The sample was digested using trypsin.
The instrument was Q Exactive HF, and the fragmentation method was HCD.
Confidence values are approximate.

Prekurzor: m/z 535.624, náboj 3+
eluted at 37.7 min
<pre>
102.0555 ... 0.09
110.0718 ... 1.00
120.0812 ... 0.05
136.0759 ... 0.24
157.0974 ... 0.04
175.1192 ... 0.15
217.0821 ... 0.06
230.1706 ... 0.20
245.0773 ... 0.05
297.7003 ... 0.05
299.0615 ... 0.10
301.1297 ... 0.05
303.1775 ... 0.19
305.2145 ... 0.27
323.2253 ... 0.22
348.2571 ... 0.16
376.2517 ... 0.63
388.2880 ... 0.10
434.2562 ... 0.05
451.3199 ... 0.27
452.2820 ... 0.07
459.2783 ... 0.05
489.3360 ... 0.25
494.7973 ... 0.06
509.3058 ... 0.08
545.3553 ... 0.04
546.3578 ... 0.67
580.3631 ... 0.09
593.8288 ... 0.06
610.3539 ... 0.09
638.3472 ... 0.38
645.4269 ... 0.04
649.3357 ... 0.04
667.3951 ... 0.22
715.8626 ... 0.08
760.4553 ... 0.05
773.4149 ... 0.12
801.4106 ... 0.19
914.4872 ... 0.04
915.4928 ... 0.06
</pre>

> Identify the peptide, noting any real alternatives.
(tmtpro)-FGEYHSEK(tmtpro) (99%)

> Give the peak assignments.
102.0555 → imm(E)
110.0718 → imm(H)
120.0812 → imm(F)
136.0759 → imm(Y)
217.0821 → int. SE
301.1297 → int. YH
305.2145 → whole tag
451.3199 → y1
452.2820 → b1
509.3058 → b2
580.3631 → y2
610.3539 → a3
638.3472 → b3
667.3951 → y3
773.4149 → a4
801.4106 → b4

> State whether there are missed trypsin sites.
Missed sites: 0.

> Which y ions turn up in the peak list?
y1, y2 and y3.